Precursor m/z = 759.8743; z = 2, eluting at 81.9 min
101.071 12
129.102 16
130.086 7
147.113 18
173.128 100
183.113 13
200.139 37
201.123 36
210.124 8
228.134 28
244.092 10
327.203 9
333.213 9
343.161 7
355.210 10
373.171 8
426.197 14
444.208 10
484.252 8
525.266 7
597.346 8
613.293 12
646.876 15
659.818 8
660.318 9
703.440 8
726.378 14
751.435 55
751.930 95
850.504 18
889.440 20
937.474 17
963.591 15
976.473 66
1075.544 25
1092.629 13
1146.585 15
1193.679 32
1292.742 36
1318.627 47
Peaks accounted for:
  147.113 y1
  355.210 y3
  484.252 y4
  613.293 y5
  726.378 y6
  889.440 y7
  976.473 y8
  1075.544 y9
  1146.585 y10
  1318.627 y12
  659.818 y12++
  201.123 b2
  373.171 b4
  444.208 b5
  129.102 y1-H2O
  130.086 y1-NH3
  200.139 y2-H2O
  183.113 b2-H2O
  426.197 b5-H2O
  525.266 b6-H2O
  173.128 a2
  244.092 int. GDA
  343.161 int. VGDA
  660.318 y12++ 13C
Sequence: TVGDAVSYIEEHAK
Assignment confidence: 99%
Modifications: none
Monoisotopic mass: 1517.7362 Da
Intensity explained: 58%
Cleavages seen: 10 of 13
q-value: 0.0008
Measured neutral mass: 1517.734 Da
Specificity: one end was not made by the enzyme

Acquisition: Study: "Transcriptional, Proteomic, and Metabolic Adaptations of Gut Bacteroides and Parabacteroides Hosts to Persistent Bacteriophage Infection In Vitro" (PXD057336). The digest was prepared with trypsin. Instrument and fragmentation method: Orbitrap Exploris 480, HCD.